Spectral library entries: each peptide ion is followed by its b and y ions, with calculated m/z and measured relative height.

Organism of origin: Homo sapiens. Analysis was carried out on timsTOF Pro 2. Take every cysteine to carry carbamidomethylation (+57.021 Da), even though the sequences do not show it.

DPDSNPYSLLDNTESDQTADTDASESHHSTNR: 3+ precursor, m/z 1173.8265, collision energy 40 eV
[328.114,362] <b3>
[477.242,911] <y4>
[529.189,1000] <b5>
[563.255,293] <y10^2>
[614.300,485] <y5>
[626.242,355] <b6>
[751.359,126] <y6>
[764.325,304] <y14^2>
[789.305,171] <b7>
[814.848,454] <y15^2>
[876.337,437] <b8>
[878.878,321] <y16^2>
[979.907,297] <y18^2>
[989.421,225] <b9>
[1044.428,273] <y19^2>
[1054.466,273] <y9>
[1102.505,427] <b10>
[1151.974,532] <y21^2>
[1209.487,239] <y22^2>
[1217.532,331] <b11>
[1266.029,324] <y23^2>
[1322.571,290] <y24^2>
[1432.623,259] <b13>
[1496.145,259] <y27^2>
[1527.642,164] <y14>

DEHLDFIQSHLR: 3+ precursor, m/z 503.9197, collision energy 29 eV
[382.136,391] <b3>
[425.262,135] <y3>
[450.756,464] <y7^2>
[495.220,286] <b4>
[508.270,89] <y8^2>
[512.294,549] <y4>
[564.812,595] <y9^2>
[610.247,832] <b5>
[633.341,500] <y10^2>
[640.353,1000] <y5>
[753.437,112] <y6>
[757.315,164] <b6>
[870.399,293] <b7>
[900.505,171] <y7>

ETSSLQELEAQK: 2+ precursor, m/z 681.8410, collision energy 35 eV
[318.130,607] <b3>
[346.208,646] <y3>
[475.251,515] <y4>
[518.246,485] <b5>
[588.335,450] <y5>
[646.304,402] <b6>
[717.378,1000] <y6>
[775.347,306] <b7>
[845.436,327] <y7>
[958.520,275] <y8>
[1045.552,192] <y9>
[1132.584,572] <y10>